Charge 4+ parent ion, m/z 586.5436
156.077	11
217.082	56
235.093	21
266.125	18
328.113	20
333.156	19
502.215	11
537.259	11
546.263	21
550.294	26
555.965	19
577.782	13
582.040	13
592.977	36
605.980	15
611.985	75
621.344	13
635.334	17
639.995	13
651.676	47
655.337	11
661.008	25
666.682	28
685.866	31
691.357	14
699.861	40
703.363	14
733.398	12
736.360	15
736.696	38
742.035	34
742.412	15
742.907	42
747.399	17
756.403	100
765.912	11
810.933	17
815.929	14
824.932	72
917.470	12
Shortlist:
- EKEDRRYNPPIIHQGFQDT - 99%
Modified residues: none
Formula: C102H155N31O33
Monoisotopic mass: 2342.1404 Da
Share of listed intensity explained: 60%
Bonds covered: 10 of 18
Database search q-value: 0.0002
Protein match: C-C motif chemokine 6 (Ccl6, P27784)
Protein's organism: Mus musculus
Observed mass: 2342.145 Da
Peaks accounted for: 217.082 -> y2-H2O, 235.093 -> y2, 266.125 -> internal HQ, 333.156 -> internal QGF, 502.215 -> b4, 537.259 -> b8-H2O++, 546.263 -> b8++, 550.294 -> b13+++, 582.040 -> precursor-H2O++++, 592.977 -> b14+++, 611.985 -> b15+++, 661.008 -> b16+++, 699.861 -> b11++, 742.035 -> b18+++, 747.399 -> b12-H2O++, 756.403 -> b12++, 815.929 -> b13-H2O++, 824.932 -> b13++, 917.470 -> b15++

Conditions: No enzymatic digestion preceded the measurement of these peptides. Instrument: Q Exactive.